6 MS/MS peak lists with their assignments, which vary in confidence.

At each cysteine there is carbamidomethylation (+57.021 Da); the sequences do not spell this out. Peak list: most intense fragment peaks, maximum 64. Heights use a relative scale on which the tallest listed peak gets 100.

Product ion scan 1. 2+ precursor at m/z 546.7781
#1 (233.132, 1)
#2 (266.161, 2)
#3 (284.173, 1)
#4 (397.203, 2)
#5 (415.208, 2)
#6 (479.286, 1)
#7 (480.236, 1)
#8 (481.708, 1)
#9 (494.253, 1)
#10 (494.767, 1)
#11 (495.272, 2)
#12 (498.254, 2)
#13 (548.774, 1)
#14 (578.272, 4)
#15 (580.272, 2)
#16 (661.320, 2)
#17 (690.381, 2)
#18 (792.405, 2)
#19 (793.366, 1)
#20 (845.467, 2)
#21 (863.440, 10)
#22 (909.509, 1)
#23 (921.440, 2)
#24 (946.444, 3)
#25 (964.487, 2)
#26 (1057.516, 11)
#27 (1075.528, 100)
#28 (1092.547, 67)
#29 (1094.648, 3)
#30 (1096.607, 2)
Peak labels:
- y2-H2O, 266.161
- y2, 284.173
- y3, 415.208
- b4-NH3, 498.254
- y4, 578.272
- b5-NH3, 661.320
- y5, 792.405
- y6, 863.440
- b7, 946.444
- y7, 964.487
- precursor, 1092.547
Call: QTAK[hydroxyisobutyryl]YMHK
Match confidence: 40%
Alternatives: anything else, 60%
Neutral mass: 1091.542 Da

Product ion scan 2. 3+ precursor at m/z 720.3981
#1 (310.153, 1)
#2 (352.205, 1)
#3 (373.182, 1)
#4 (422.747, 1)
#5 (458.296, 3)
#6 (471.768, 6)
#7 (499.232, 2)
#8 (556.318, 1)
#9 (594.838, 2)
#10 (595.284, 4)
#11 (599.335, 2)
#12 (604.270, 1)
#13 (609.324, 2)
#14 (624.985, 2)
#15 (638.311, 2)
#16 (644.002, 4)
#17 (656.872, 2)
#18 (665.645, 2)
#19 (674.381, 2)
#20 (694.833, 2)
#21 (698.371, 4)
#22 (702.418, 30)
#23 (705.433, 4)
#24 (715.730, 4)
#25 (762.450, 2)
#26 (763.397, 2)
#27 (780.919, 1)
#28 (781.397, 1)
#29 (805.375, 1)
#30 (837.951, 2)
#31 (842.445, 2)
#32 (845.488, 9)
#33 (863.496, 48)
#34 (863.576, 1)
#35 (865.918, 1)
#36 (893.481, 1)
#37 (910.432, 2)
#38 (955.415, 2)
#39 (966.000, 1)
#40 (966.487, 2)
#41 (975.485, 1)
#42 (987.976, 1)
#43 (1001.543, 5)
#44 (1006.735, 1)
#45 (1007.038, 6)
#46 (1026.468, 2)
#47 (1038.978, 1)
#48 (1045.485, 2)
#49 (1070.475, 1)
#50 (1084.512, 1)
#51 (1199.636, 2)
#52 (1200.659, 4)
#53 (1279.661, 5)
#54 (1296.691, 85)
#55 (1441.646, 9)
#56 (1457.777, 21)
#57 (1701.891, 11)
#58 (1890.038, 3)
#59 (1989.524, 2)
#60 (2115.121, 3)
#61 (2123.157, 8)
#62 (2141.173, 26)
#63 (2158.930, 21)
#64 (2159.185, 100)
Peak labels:
- y3, 458.296
- b9-H2O++, 471.768
- int(PPTGNQ), 595.284
- b12-H2O++, 599.335
- y5, 702.418
- b6, 705.433
- b7, 762.450
- b16-H2O++, 842.445
- b8-H2O, 845.488
- b8, 863.496
- y8, 1001.543
- b18++, 1007.038
- y10, 1199.636
- y11-NH3, 1279.661
- y11, 1296.691
- b14, 1457.777
- b16, 1701.891
- precursor, 2159.185
Call: LHIIEVGTPPTGNQPFPK[hydroxyisobutyryl]K
Match confidence: 30%
Alternatives: LHIIEVGTPPTGNQPFPKK[hydroxyisobutyryl], 5%; anything else, 65%
Too few site-determining ions to place the modification firmly.
Neutral mass: 2158.172 Da

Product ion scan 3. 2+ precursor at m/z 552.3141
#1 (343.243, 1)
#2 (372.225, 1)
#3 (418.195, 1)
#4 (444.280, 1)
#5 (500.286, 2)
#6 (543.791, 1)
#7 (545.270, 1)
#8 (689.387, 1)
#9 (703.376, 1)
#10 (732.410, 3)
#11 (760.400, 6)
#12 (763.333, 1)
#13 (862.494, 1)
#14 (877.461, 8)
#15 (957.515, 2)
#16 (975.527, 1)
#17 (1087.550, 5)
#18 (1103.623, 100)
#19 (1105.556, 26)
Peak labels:
- y3, 372.225
- y5, 500.286
- b6, 732.410
- b8, 957.515
- y8, 975.527
- precursor, 1103.623
Call: KNK[hydroxyisobutyryl]FGAPQK
Match confidence: 25%
Alternatives: K[hydroxyisobutyryl]NKFGAPQK, 15%; anything else, 60%
Too few site-determining ions to place the modification firmly.
Neutral mass: 1102.614 Da

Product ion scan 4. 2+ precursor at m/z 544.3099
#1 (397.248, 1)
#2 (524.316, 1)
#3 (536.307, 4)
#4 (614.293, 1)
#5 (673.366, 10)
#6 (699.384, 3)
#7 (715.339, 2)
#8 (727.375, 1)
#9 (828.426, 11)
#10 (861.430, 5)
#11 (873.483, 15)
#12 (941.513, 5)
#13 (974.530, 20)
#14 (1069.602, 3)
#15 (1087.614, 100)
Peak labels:
- b3-H2O, 397.248
- y4, 536.307
- int(K[Lactyl]HFE), 614.293
- y5, 673.366
- b5, 699.384
- b6, 828.426
- y6, 873.483
- b7, 941.513
- y7, 974.530
- precursor, 1087.614
Call: ITK[Lactyl]HFELK
Match confidence: 90%
Chemical formula: C51H82N12O14
Monoisotopic mass: 1086.6073 Da
Species: Mus musculus
Neutral mass: 1086.605 Da
Residues the ladder does not order: none

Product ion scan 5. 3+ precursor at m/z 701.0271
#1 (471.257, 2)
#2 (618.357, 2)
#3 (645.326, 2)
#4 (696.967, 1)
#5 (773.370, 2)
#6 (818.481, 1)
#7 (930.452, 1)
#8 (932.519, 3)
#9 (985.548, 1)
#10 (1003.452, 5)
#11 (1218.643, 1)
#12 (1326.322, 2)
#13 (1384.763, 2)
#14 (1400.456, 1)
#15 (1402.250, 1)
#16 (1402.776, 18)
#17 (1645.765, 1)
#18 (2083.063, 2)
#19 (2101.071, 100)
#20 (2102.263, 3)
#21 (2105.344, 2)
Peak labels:
- y6, 773.370
- y14++, 930.452
- b7, 985.548
- y8, 1003.452
- y13, 1645.765
- precursor, 2101.071
Call: LKK[hydroxyisobutyryl]EWDVLETECHSLK
Match confidence: 35%
Alternatives: anything else, 65%
Neutral mass: 2100.059 Da

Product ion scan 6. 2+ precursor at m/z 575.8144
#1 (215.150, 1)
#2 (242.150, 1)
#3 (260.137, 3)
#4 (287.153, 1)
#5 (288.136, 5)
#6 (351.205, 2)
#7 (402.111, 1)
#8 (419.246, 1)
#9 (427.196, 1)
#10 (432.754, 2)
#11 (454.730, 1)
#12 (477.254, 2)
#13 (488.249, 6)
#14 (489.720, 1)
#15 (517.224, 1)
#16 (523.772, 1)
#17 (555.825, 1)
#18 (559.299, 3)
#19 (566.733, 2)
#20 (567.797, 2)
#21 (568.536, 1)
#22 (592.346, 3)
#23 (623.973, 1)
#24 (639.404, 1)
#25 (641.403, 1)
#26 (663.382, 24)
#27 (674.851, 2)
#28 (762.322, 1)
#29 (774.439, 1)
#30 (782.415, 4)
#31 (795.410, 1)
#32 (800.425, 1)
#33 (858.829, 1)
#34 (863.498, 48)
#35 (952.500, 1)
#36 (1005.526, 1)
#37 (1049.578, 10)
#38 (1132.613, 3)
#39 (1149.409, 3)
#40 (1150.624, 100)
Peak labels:
- int(LQ), 242.150
- a2, 260.137
- b2, 288.136
- y3, 351.205
- b3, 488.249
- y5, 592.346
- y6, 663.382
- b6-H2O, 782.415
- b6, 800.425
- y7, 863.498
- y8, 1049.578
- precursor, 1150.624
Call: TWK[Lactyl]ALQGFK
Match confidence: 75%
Alternatives: anything else, 25%
Neutral mass: 1149.614 Da

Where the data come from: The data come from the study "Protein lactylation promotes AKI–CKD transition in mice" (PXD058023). Derived from Mus musculus. The digesting enzyme was trypsin. Acquisition instrument: timsTOF Pro. Peaks come from MaxQuant's processed lists, in which most multiply charged fragments are given as 1+.